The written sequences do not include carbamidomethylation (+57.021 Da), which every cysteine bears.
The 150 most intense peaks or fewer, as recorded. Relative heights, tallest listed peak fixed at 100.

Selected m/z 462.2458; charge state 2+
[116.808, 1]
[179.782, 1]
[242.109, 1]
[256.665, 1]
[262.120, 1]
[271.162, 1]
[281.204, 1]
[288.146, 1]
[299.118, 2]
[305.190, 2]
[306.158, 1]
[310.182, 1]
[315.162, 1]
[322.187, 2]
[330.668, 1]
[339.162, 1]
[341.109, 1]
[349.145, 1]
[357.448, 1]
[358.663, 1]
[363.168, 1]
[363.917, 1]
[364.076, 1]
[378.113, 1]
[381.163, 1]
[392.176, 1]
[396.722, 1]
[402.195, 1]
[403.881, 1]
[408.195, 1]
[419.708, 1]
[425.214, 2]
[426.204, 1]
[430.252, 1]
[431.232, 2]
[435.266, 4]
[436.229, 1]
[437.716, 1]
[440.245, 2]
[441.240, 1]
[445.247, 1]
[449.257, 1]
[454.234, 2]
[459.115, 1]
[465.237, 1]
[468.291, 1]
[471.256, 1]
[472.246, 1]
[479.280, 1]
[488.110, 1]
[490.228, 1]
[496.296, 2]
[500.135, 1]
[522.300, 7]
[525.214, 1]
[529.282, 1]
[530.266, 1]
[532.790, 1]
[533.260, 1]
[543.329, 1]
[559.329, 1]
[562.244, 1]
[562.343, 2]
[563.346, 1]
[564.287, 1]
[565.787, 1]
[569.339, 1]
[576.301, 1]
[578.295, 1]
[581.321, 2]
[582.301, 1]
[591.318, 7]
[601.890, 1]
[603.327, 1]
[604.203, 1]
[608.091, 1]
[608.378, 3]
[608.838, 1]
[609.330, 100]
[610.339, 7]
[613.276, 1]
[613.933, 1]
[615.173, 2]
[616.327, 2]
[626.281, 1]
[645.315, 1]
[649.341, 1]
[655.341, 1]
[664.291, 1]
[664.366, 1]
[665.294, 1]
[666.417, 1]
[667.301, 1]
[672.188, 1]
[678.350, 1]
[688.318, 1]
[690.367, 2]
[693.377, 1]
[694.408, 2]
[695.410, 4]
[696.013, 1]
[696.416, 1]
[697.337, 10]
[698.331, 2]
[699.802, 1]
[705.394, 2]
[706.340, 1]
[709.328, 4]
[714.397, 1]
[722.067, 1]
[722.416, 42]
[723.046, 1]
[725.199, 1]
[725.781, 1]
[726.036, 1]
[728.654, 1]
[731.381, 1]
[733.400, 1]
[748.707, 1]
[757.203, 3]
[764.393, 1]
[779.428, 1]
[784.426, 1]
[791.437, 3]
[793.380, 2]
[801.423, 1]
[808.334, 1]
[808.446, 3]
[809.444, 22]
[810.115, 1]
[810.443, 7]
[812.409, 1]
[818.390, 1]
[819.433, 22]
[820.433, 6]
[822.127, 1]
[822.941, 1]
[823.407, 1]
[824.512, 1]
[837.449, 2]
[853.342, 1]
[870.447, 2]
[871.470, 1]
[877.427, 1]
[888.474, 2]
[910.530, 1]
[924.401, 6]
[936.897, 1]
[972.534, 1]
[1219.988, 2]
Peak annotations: y2 +FR = 322.187 | y3 +L = 435.266 | y4 +S = 522.300 | y5 +S = 609.330 | y6 +I = 722.416 | y7 +S = 809.444 | b3 +NSI = 315.162 | b4 +S = 402.195 | y5-H2O = 591.318 | y6-NH3 = 705.394 | y7-H2O = 791.437 | y5 isotope = 610.339 | y7 isotope = 810.443
Potential peptides:
1. NSISSLFR (prob. 0.99)
PTMs: none; Chemical formula: C40H66N12O13; Theoretical neutral mass: 922.4872 Da; Backbone bonds with an ion: 6 of 7; From protein: PhoD-like phosphatase domain-containing protein (PDIGIT_LOCUS2049, A0A9W4U7C8); Species: Periconia digitata; Neutral mass: 922.477 Da

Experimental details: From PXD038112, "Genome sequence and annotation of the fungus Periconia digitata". Sample origin: Periconia digitata. Experimental condition: strain: Y3 (CNCM I-4278); material: mycelium. Proteins were subjected to digestion with trypsin. The spectra were recorded on timsTOF Pro.